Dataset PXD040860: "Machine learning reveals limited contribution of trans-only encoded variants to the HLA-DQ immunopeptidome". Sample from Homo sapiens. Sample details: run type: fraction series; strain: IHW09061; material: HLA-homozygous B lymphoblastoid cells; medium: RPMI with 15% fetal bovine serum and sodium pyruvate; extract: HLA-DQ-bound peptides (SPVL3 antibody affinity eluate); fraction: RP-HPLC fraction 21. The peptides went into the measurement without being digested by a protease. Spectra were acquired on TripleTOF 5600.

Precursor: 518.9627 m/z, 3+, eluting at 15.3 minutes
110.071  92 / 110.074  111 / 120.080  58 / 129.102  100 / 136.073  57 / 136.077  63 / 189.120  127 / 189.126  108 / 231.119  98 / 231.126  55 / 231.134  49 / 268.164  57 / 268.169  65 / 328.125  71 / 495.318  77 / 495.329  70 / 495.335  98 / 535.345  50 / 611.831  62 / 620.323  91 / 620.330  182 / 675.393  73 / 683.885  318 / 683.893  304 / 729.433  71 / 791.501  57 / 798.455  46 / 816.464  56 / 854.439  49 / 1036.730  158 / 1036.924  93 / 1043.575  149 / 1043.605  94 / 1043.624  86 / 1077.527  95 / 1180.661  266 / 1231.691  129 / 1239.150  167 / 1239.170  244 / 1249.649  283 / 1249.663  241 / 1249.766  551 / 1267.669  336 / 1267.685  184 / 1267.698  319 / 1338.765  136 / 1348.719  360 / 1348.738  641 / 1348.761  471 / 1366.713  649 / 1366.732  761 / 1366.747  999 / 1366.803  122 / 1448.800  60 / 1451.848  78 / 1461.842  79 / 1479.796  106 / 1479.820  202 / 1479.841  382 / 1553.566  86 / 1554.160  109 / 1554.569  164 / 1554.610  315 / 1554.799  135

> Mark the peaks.
110.071 imm H, 136.077 imm Y, 189.126 y_2, 268.169 internal-PGI, 495.329 b_5, 683.885 b_13++, 729.433 b_7, 798.455 b_8-H2O, 816.464 b_8, 1043.575 b_10, 1180.661 b_11, 1249.663 b_12-H2O, 1267.685 b_12, 1338.765 a_13, 1348.738 b_13-H2O, 1366.747 b_13, 1451.848 a_14, 1461.842 b_14-H2O, 1479.841 b_14

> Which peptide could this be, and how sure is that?
KPGIVYASLNHSVIG
Match confidence: 0.99